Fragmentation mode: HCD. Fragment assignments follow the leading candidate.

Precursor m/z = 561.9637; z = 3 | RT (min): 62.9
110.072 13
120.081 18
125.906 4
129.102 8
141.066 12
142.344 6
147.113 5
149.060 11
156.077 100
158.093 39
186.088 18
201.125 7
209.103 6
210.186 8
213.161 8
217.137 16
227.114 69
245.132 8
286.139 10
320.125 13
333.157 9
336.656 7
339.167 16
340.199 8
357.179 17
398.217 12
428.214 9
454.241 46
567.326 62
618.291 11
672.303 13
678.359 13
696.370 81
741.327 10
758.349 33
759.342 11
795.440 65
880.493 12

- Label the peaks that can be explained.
  Imm-H 110.072
Imm-F 120.081
y1+ 156.077
a2+ 158.093
b2+ 186.088
int. SL 201.125
y2-H2O+ 209.103
int. LV 213.161
y2+ 227.114
int. DGL 286.139
int. FDG 320.125
b3+ 333.157
int. ELN-H2O 339.167
y3+ 340.199
int. ELN 357.179
y4+ 454.241
y5+ 567.326
b6+ 618.291
b7-NH3+ 672.303
y6-H2O+ 678.359
y6+ 696.370
b8-H2O+ 758.349
y7+ 795.440

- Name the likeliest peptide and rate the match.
  NAFDGLASLVELNLAH - 0.99

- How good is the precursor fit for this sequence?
  We calculate m/z 561.9615, so the error is +3.8 ppm.

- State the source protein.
  Leucine-rich repeat-containing protein 4 (LRRC4, Q9HBW1), residues 260 to 275.

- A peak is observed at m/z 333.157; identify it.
  That peak, m/z 333.157, is b3+: the first 3 residues (NAF), charge 1+.

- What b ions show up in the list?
  b2, b3 and b6.